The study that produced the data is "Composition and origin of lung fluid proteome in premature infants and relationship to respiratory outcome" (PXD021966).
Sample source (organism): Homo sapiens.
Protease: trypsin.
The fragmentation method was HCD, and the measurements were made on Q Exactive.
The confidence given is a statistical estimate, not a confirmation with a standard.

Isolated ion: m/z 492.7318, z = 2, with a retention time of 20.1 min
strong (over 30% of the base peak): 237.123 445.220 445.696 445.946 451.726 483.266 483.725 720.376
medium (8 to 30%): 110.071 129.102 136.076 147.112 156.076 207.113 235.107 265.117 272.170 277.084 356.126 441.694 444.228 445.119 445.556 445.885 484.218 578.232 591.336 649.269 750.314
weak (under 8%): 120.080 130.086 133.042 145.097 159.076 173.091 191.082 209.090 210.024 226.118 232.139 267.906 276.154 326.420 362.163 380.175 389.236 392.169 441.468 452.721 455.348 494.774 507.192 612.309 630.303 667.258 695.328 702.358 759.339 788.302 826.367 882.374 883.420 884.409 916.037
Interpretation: QPM(+15.99)EPNPR, probability 0.50
Ions assigned: 483.266 (y4+), 483.725 (p-H2O++), 484.218 (p-NH3++), 356.126 (b3-NH3+), 272.170 (y2+), 612.309 (y5+), 209.090 (b2-NH3+), 380.175 (y6++), 759.339 (y6+), 226.118 (b2+)